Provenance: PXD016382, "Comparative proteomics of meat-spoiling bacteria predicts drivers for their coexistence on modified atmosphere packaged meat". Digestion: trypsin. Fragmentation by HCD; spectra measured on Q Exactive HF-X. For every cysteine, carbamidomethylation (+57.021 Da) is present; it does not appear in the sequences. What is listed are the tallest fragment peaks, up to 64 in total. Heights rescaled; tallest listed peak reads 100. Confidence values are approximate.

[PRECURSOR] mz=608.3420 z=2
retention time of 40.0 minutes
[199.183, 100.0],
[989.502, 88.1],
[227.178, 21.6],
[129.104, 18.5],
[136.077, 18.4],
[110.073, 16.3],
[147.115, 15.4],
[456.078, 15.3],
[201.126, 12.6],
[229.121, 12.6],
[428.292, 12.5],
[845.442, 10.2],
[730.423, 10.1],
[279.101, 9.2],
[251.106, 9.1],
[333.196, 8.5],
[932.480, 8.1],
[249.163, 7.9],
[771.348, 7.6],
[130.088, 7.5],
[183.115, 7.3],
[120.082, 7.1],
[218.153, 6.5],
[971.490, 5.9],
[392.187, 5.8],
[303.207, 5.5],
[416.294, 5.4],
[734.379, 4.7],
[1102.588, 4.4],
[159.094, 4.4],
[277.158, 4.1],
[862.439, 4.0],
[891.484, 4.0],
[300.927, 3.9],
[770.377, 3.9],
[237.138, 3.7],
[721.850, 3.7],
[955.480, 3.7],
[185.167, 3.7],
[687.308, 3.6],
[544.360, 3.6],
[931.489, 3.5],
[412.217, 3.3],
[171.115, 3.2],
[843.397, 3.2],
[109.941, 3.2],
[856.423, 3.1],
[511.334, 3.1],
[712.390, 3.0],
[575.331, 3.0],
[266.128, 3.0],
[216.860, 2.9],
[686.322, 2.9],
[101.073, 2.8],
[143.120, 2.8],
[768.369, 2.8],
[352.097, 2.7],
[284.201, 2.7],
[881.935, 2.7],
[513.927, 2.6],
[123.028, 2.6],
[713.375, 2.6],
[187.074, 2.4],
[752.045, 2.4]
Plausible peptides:
1. LIGSDGEQLGVK (near certain)
Modifications: none
Molecular formula: C52H90N14O19
Calculated mass: 1214.6507 Da
Mass error: +15.4 ppm
Bond coverage: 8 of 11
Species: Carnobacterium maltaromaticum
Observed mass: 1214.669 Da
Fragment matches:
101.073,Q immonium
129.104,y1-H2O
130.088,y1-NH3
143.120,IG-CO internal
147.115,y1
171.115,IG internal
187.074,GE internal
199.183,a2
227.178,b2
284.201,b3
303.207,y3
416.294,y4
730.423,y7
845.442,y8
932.480,y9
971.490,y10-H2O
989.502,y10
1102.588,y11